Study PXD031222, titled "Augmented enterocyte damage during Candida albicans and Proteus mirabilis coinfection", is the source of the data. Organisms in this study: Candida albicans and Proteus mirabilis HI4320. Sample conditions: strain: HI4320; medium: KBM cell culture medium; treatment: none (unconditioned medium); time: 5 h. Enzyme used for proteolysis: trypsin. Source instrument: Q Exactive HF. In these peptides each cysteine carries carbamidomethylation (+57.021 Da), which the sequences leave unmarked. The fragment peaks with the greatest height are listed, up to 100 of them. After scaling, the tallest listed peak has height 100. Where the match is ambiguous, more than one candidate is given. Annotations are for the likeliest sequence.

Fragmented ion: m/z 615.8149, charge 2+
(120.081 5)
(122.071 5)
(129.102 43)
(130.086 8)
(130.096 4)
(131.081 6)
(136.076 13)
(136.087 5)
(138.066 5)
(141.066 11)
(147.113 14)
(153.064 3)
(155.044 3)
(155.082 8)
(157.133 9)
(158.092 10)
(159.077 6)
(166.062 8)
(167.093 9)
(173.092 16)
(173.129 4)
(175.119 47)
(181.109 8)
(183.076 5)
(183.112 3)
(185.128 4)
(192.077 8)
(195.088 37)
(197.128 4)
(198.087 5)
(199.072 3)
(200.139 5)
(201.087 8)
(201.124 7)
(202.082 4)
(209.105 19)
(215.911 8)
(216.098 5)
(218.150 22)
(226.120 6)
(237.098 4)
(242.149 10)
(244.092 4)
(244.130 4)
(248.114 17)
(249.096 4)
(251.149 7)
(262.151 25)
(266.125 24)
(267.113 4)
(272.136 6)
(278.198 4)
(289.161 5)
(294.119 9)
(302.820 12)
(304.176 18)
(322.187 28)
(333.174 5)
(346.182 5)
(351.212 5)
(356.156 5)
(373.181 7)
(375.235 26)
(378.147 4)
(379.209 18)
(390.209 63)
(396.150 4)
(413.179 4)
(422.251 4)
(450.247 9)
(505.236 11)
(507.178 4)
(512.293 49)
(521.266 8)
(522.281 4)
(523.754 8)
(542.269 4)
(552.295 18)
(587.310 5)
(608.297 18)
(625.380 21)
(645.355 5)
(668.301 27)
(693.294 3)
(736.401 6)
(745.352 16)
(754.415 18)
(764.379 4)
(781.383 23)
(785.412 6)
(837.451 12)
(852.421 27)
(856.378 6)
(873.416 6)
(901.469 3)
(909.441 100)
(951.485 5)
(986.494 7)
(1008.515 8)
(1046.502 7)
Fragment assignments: Y immonium (136.076) | a_2 (157.133) | y_1-17 (158.092) | y_1 (175.119) | b_2 (185.128) | int. GAL (242.149) | int. AHG (266.125) | y_2-17 (272.136) | y_2 (289.161) | b_3-18 (304.176) | b_3 (322.187) | a_4 (351.212) | y_3-17 (373.181) | b_4 (379.209) | y_3 (390.209) | a_5 (422.251) | b_5 (450.247) | y_4 (505.236) | y_9^2+ (523.754) | y_5 (668.301) | y_6 (781.383) | y_7 (852.421) | y_8 (909.441) | y_9 (1046.502)
First choice: LAHGALYDTNR [confident, 99%]
Formula: C53H83N17O17; Matched intensity: 41%; Protein's organism: Proteus mirabilis
Probably co-isolated: GTGNM(ox)ELHLSR, 2+, precursor 615.80. Ions: b_2 (159.077) | b_3 (216.098) | y_2 (262.151) | y_3 (375.235) | y_4 (512.293) | y_5 (625.380) | y_6 (754.415)